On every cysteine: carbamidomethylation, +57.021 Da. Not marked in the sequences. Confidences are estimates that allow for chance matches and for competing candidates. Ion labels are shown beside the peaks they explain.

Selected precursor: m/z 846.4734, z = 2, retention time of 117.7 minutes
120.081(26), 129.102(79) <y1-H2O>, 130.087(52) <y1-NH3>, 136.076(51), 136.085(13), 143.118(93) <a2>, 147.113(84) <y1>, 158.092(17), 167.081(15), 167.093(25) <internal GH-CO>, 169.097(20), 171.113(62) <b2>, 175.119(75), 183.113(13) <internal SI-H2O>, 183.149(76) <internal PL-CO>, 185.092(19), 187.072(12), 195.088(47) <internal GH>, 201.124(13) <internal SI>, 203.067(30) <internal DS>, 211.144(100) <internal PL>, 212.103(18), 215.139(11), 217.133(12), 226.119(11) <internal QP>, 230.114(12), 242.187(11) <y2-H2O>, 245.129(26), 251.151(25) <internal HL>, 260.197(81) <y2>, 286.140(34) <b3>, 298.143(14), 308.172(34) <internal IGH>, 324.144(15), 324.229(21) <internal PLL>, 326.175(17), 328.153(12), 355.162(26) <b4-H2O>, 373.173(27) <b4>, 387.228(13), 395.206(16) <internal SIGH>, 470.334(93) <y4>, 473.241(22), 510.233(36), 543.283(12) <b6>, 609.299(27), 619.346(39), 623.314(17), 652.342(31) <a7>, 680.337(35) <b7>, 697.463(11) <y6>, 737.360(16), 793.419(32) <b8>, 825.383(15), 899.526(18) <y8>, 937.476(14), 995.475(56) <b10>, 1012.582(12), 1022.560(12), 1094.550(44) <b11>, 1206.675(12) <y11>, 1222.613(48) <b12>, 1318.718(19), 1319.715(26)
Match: AVDSIGHLSDVQPLLK
Match probability: 99%
Not ruled out: none found
Chemical formula: C75H126N20O24
Calculated monoisotopic mass: 1690.9254 Da
Mass error: +4.1 ppm
Matched intensity: 68%
Bonds covered: 12 of 15
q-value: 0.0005
Neutral mass: 1690.932 Da
Order not shown by the fragments: A1-V2, S9-D10, P13-L14

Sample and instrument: Origin (species): Chlamydomonas reinhardtii. The study characterises the ciliary glycocalyx of Chlamydomonas reinhardtii, whose main component is the mucin-like glycoprotein FMG1B, using cryo-EM, cryo-ET and proteomics, and compares wild type with fmg1b and fmg1a-fmg1b mutants. The runs deposited here are in-source CID LC-MS/MS analyses of isolated cilia from the wild-type strain, used to identify N-glycosites of FMG1B. Conditions of this sample: strain: M32; genotype: wild type; material: isolated cilia. The peptides come from proteins digested with trypsin. Spectra from Q Exactive HF, fragmentation method HCD.